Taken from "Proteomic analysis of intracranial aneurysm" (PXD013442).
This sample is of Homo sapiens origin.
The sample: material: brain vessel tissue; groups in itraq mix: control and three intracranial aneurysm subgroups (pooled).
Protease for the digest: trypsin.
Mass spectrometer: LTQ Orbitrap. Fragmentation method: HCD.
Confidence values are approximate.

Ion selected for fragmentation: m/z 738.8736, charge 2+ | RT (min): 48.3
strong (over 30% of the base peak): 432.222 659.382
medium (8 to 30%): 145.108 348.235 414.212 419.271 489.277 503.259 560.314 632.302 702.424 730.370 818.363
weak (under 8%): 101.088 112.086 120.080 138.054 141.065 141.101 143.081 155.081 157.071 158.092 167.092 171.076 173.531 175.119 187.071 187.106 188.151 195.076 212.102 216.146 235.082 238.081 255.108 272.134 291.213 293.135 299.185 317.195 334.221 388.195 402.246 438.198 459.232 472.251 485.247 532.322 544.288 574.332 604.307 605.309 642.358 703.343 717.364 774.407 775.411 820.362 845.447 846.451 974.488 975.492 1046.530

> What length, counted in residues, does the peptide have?
Residue count: 13.

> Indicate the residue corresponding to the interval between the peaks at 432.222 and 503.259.
A difference of 71.037 is observed; it matches alanine (A), residue mass 71.037.

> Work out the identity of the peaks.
{"432.222": "b3", "659.382": "y6", "632.302": "b5", "503.259": "b4", "489.277": "y4", "145.108": "cleaved tag", "560.314": "y5", "818.363": "b7", "414.212": "b3-H2O", "845.447": "y8", "317.195": "b2", "216.146": "b1", "703.343": "b6", "175.119": "y1", "774.407": "y7", "188.151": "a1", "272.134": "y2-NH3", "402.246": "y3", "158.092": "y1-NH3", "975.492": "y9 iso1", "974.488": "y9", "112.086": "R-NH3 immonium", "187.071": "DA internal", "299.185": "b2-H2O", "485.247": "b4-H2O", "642.358": "y6-NH3", "604.307": "a5", "472.251": "y4-NH3"}

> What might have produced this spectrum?
(itraq4)-ATDAEADVASLNR (firm, 99%)

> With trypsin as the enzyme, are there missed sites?
Count: 0.

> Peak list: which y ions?
y1, y3, y4, y5, y6, y7, y8 and y9.

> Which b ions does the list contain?
b1, b2, b3, b4, b5, b6 and b7.

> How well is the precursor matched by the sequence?
Error in ppm: -0.8 (calculated m/z 738.8742).